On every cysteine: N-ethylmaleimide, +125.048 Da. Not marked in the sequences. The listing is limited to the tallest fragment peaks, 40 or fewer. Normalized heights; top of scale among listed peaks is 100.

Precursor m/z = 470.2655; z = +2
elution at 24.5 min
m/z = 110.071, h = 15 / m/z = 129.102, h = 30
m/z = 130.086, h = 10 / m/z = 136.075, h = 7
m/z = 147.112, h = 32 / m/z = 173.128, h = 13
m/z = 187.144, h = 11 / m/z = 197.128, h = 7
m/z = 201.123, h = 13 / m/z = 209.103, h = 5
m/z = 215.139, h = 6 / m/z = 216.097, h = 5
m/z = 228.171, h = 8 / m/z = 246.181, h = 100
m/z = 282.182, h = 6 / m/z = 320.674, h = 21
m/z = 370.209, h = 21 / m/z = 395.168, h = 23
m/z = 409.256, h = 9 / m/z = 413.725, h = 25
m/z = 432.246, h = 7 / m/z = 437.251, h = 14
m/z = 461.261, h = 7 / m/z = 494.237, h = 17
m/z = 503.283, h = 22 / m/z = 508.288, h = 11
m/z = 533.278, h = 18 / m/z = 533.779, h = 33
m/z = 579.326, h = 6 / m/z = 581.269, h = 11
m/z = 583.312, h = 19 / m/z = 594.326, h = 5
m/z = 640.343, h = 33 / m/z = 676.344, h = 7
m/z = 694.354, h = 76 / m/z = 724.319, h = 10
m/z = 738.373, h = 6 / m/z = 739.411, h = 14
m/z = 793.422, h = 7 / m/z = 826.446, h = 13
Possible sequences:
  LSVHAADVK - very strong
Chemical formula: C41H70N12O13
Calculated mass: 938.5185 Da
Cleavages seen: 8 of 8
Observed mass: 938.516 Da
Fragment ions: 110.071 is immonium H, 129.102 is y1-H2O, 130.086 is y1-NH3, 147.112 is y1, 173.128 is a2, 201.123 is b2, 209.103 is HA internal, 228.171 is y2-H2O, 246.181 is y2, 282.182 is b3-H2O, 320.674 is y6^2+, 370.209 is y7^2+, 395.168 is HAAD internal, 409.256 is a4, 413.725 is y8^2+, 432.246 is y4, 437.251 is b4, 461.261 is parent-H2O^2+, 503.283 is y5, 508.288 is b5, 579.326 is b6, 640.343 is y6, 676.344 is b7-H2O, 694.354 is b7, 739.411 is y7, 793.422 is b8, 826.446 is y8

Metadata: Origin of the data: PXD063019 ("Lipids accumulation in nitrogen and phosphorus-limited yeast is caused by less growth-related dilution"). Species in the dataset: Yarrowia lipolytica and Rhodotorula toruloides. Sample details: strain: IFO0880; material: cells; method: label-free data-dependent acquisition, Orbitrap Fusion Lumos. Protein cleavage by trypsin. Spectra were acquired by HCD fragmentation.